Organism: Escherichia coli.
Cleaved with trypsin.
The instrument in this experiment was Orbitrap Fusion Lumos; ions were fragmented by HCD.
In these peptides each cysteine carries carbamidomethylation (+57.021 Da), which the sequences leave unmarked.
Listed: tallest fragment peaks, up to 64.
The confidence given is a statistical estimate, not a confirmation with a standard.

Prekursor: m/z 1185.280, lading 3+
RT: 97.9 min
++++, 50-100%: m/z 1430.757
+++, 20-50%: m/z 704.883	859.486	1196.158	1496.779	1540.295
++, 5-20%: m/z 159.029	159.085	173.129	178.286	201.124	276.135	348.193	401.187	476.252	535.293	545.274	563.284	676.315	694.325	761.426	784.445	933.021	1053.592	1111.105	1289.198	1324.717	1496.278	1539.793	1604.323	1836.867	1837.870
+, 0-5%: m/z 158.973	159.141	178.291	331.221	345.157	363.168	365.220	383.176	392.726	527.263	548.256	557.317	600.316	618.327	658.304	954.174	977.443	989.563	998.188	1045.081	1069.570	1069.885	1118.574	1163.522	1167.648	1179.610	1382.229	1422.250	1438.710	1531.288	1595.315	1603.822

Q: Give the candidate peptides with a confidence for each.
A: {"SLFQSMPDAWGIDQLFPVLPLEGLDQVPERR": "99%"}

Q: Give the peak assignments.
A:
| m/z | ion |
|---|---|
| 173.129 | a2 |
| 201.124 | b2 |
| 276.135 | int. FQ |
| 331.221 | y2 |
| 345.157 | int. FQS-H2O |
| 348.193 | b3 |
| 363.168 | int. FQS |
| 392.726 | y6++ |
| 476.252 | b4 |
| 535.293 | y9++ |
| 545.274 | b5-H2O |
| 557.317 | y4 |
| 563.284 | b5 |
| 676.315 | b6-H2O |
| 694.325 | b6 |
| 704.883 | y12++ |
| 761.426 | y13++ |
| 784.445 | y6 |
| 859.486 | y15++ |
| 933.021 | y16++ |
| 977.443 | b9 |
| 989.563 | y17++ |
| 1045.081 | y18-NH3++ |
| 1053.592 | y18++ |
| 1069.570 | y9 |
| 1111.105 | y19++ |
| 1118.574 | y29+++ |
| 1163.522 | b10 |
| 1167.648 | y20++ |
| 1179.610 | precursor-NH3+++ |
| 1196.158 | y21++ |
| 1289.198 | y22++ |
| 1324.717 | y23++ |
| 1382.229 | y24++ |
| 1422.250 | y25-NH3++ |
| 1430.757 | y25++ |
| 1496.278 | y26++ |
| 1496.779 | y26++ iso1 |
| 1531.288 | y27-NH3++ |
| 1539.793 | y27++ |
| 1540.295 | y27++ iso1 |
| 1595.315 | y28-NH3++ |
| 1603.822 | y28++ |
| 1836.867 | b16 |
| 1837.870 | b16 iso1 |